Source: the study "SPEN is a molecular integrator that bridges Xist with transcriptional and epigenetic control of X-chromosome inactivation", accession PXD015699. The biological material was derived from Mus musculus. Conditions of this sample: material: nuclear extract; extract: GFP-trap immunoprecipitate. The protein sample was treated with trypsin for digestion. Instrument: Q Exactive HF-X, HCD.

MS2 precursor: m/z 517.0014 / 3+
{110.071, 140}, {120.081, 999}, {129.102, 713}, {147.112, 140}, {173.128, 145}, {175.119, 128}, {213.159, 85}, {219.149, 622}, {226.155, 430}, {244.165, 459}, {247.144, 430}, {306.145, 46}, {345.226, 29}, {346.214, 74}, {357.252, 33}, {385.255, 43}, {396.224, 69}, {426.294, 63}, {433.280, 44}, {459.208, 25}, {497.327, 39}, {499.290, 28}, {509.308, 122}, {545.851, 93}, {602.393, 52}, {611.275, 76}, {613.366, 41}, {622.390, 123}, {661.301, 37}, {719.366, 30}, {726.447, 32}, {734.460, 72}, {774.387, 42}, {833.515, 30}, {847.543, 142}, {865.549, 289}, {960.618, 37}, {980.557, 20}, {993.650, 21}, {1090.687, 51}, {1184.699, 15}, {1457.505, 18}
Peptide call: VFVLPKPAQVIIPK
Confidence: 99%
Not ruled out: none
Modified residues: none
Calculated mass: 1547.9803 Da
Mass error: +1.3 ppm
From protein: Zinc finger, MYM-type 6 (Zmym6, Q8BS54)
Residues: 524-537
Species: Mus musculus
Measured neutral mass: 1547.982 Da
Order not shown by the fragments: V1-F2, P7-I11
Fragment annotation:
- 147.112: y1
- 244.165: y2
- 357.252: y3
- 865.549: y8
- 433.280: y8++
- 993.650: y9
- 497.327: y9++
- 1090.687: y10
- 545.851: y10++
- 602.393: y11++
- 247.144: b2
- 346.214: b3
- 129.102: y1-H2O
- 226.155: y2-H2O
- 219.149: a2
- 213.159: int(VL)
- 396.224: int(PAQV)
- 509.308: int(PAQVI)
- 622.390: int(PAQVII)
- 120.081: immonium F